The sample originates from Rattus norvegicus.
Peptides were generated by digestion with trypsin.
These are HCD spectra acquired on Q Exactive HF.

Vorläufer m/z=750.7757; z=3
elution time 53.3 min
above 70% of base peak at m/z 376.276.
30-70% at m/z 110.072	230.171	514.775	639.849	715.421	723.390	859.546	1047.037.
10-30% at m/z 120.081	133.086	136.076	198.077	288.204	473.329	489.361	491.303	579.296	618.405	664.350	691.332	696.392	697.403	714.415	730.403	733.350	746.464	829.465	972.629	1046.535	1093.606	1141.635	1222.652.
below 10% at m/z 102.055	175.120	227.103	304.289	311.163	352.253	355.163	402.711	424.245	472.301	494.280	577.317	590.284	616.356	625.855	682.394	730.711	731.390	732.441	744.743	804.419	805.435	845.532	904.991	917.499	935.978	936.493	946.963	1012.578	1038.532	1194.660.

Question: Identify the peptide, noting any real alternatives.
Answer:
1. (tmt)-DALSVPTVEHIIQELK(tmt) - high

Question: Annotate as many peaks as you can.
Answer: imm E at 102.055, imm H at 110.072, cleaved tag at 230.171, y1 at 376.276, y2 at 489.361, b4 at 616.356, y3 at 618.405, b10(2+) at 639.849, b11(2+) at 696.392, b5-18 at 697.403, b5 at 715.421, y4 at 746.464, y5 at 859.546, y6 at 972.629, b9 at 1141.635